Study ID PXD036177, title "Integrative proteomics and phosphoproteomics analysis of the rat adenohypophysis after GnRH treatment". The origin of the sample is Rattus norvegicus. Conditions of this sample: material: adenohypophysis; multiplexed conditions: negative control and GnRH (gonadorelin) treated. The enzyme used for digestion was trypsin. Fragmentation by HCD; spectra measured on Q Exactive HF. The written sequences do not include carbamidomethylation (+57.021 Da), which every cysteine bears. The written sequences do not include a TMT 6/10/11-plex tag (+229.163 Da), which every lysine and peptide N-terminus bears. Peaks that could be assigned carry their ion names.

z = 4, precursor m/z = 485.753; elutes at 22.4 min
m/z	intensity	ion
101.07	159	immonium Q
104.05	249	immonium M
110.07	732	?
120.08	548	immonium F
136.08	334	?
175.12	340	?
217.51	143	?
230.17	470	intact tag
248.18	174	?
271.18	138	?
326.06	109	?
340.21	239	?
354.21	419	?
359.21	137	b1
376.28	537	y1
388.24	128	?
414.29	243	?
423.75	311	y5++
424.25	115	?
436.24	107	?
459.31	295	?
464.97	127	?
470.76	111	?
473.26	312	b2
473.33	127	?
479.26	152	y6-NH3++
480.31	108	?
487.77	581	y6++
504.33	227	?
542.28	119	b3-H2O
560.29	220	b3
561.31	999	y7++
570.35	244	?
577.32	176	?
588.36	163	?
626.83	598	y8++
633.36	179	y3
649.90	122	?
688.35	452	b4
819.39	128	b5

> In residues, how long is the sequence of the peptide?
Residues: 12.

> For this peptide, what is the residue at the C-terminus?
K, lysine.

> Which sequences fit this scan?
ENSQMFQGRPCK
Posterior probability: 0.99
Lower-ranked matches: n/a